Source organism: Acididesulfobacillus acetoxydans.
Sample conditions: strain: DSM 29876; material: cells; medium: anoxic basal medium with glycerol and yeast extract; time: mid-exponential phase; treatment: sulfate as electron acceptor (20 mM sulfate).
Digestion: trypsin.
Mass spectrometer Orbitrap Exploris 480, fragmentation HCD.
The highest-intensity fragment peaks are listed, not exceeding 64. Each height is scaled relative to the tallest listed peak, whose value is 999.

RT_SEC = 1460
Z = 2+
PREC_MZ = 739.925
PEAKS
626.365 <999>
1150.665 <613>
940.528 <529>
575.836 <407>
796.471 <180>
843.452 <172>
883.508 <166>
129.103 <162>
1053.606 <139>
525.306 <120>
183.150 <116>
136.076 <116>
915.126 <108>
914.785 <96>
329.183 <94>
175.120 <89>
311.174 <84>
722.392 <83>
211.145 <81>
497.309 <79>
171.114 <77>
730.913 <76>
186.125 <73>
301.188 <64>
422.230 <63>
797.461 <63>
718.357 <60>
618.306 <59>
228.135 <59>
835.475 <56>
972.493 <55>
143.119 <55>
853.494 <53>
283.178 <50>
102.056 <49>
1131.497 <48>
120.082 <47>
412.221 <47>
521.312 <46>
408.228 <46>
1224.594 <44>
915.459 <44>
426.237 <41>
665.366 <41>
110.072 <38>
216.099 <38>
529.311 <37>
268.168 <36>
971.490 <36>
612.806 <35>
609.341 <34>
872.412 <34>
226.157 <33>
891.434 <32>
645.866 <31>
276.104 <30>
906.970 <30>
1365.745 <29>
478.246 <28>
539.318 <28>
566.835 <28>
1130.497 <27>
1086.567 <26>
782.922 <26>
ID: IGGTPLGSGIPGPVTR - confident, 99%
Modifications: none; Explained intensity: 72%; Cleavages seen: 11 of 15; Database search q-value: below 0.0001; From protein: D-alanine aminotransferase (DEACI_1381, A0A8S0VWN3); Protein's organism: Acididesulfobacillus acetoxydans; Stretches of unproven order: G9-I10, G12-T15
Interpreted peaks:
626.37  y6
1150.67  y12
940.53  y10
575.84  y12++
796.47  y8
883.51  y9
1053.61  y11
525.31  internal-PLGSGI
183.15  internal-PL-CO
329.18  b4
175.12  y1
311.17  b4-H2O
722.39  b9-H2O
211.15  internal-PL
171.11  b2
730.91  precursor-H2O++
301.19  a4
228.14  b3
835.48  b10-H2O
143.12  a2
412.22  internal-PLGSG
521.31  b6-H2O
408.23  b5-H2O
426.24  b5
665.37  b8-H2O
216.10  internal-GGT
529.31  y5
268.17  internal-PLG
609.34  y6-NH3
645.87  y14-H2O++
1365.75  y15
539.32  b6
566.84  y12-H2O++